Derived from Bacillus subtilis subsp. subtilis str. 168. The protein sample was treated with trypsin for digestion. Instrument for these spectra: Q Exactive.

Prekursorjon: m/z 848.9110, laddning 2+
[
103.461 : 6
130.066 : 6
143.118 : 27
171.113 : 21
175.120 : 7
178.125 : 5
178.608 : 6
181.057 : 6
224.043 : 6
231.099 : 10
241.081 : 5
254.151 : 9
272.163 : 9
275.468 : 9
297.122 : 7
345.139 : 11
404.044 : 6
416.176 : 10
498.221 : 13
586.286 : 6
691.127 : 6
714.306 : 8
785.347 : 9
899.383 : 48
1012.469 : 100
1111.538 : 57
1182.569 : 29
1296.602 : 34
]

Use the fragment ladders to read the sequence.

For the precursor at m/z 848.9110 in charge state 2+, the neutral mass is 1695.807 Da.

y series, C-terminal residue first, counted from water plus a proton (19.018):
y1 175.120: +156.102 = R
y ion 714.306: +539.186 = residues not identified by this step
y ion 785.347: +71.041 = A
y ion 899.383: +114.036 = N
y ion 1012.469: +113.086 = L/I
y ion 1111.538: +99.069 = V
y ion 1182.569: +71.031 = A
y ion 1296.602: +114.033 = N
From the last y ion to the intact peptide (MH+): 400.21 = residues not identified by this step

b ions, from the N-terminus, starting at a proton (1.007):
b2 171.113: +170.106 = a gap that could be A + V, or G + L/I
b3 272.163: +101.050 = T
b ion 586.286: +314.123 = a gap that could be Q + W

Joining the ladders at b 272.163 and y 1296.602: 129.06 = E

The steps fix [170.106]TENAVLNA[539.186]R, where a mass stands for residues that they leave open. L is written for L/I.

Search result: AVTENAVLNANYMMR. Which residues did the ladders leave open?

170.106: AV, 170.106 by calculation
539.186: NYMM, 539.187 by calculation
The whole peptide comes to 1695.807 Da, against 1695.807 measured.

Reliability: very strong
Peak annotations:
143.118 a2+
171.113 b2+
175.120 y1+
231.099 internal-TE
254.151 b3-H2O+
272.163 b3+
345.139 internal-TEN
416.176 internal-TENA
498.221 b5-NH3+
586.286 b6+
714.306 y5+
785.347 y6+
899.383 y7+
1012.469 y8+
1111.538 y9+
1182.569 y10+
1296.602 y11+